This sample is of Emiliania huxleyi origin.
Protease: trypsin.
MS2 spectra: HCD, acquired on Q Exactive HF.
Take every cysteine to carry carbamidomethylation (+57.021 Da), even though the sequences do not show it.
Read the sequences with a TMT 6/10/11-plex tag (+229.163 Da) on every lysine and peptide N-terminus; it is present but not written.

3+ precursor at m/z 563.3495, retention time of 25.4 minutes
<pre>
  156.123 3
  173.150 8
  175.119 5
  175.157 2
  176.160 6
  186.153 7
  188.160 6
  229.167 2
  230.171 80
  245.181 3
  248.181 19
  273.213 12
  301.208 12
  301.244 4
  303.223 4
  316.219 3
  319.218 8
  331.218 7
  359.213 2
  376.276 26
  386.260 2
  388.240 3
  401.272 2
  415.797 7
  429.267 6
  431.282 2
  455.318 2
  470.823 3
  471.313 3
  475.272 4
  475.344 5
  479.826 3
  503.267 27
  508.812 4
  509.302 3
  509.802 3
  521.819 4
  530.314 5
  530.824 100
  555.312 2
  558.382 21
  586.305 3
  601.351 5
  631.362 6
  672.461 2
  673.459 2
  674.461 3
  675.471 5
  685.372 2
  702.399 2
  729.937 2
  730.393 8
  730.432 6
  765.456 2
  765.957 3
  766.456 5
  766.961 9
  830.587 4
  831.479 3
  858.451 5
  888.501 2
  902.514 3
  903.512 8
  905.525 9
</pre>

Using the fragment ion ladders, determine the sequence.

The precursor sits at m/z 563.3495 with charge 3+, so the neutral mass is 1687.027 Da.

b ions: N-terminus first, starting mass one proton (1.007):
b1 301.208: +300.201 = A with the terminal +229.16
b2 429.267: +128.059 = Q
b3 530.314: +101.047 = T
b4 601.351: +71.037 = A
b5 730.393: +129.042 = E
b6 858.451: +128.058 = Q
MH+ minus water minus the last b ion: 811.57 = a gap that this step does not resolve

That gives AQTAEQ{811.57}; these steps do not settle the rest.

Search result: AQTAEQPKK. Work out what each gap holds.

PK(+229.16)K(+229.16) weighs 811.569, for the gap of 811.57.
Calculated mass 1687.024 Da; observed 1687.027 Da.

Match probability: 99%
Peak assignments:
230.171 intact tag
273.213 a1
301.208 b1
376.276 y1
401.272 a2
415.797 y3^2
429.267 b2
471.313 y4-17^2
479.826 y4^2
530.314 b3
601.351 b4
702.399 a5
730.393 b5
830.587 y3
858.451 b6